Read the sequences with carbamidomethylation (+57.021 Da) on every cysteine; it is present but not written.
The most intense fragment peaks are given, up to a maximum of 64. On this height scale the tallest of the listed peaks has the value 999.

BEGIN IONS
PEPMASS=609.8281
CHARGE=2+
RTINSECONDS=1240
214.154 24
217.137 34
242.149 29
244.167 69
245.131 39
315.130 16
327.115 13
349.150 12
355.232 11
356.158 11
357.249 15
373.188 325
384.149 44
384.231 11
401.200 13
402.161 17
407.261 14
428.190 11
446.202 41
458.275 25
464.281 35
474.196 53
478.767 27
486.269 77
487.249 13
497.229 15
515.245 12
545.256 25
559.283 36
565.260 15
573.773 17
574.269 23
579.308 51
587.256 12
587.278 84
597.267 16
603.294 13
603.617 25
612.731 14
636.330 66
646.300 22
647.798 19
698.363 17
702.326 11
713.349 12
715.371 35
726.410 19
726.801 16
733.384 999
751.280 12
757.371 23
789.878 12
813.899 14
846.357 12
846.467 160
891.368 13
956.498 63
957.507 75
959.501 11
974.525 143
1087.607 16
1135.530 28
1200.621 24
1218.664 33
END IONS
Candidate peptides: {"MLQLPGN[+0.9840]GFIK": "99%"}
PTMs: deamidation on N7
Formula: C56H91N13O15S
Calculated monoisotopic mass: 1217.6478 Da
Error: -5.1 ppm
Intensity explained: 71%
Taxon: Akkermansia muciniphila
Identified fragments: 733.384 y7, 373.188 b3, 846.467 y8, 974.525 y9, 587.278 int PGN[+0.9840]GFI, 486.269 b4, 957.507 y9-NH3, 636.330 y6, 474.196 int PGN[+0.9840]GF, 579.308 y5, 245.131 b2, 464.281 y4, 217.137 a2, 242.149 int LQ, 458.275 a4, 214.154 int LQ-CO, 1087.607 y10, 407.261 y3, 355.232 int LQL, 356.158 b3-NH3

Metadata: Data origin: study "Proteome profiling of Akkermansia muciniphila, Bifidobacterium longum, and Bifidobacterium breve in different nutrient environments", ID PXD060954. The sample under study is from Akkermansia muciniphila ATCC BAA-835. Sample conditions: strain: ATCC BAA-835; treatment: monoculture; medium: BHI base medium; material: cell pellet; time: 24 h. Proteolytic enzyme: trypsin. Source instrument: timsTOF Pro.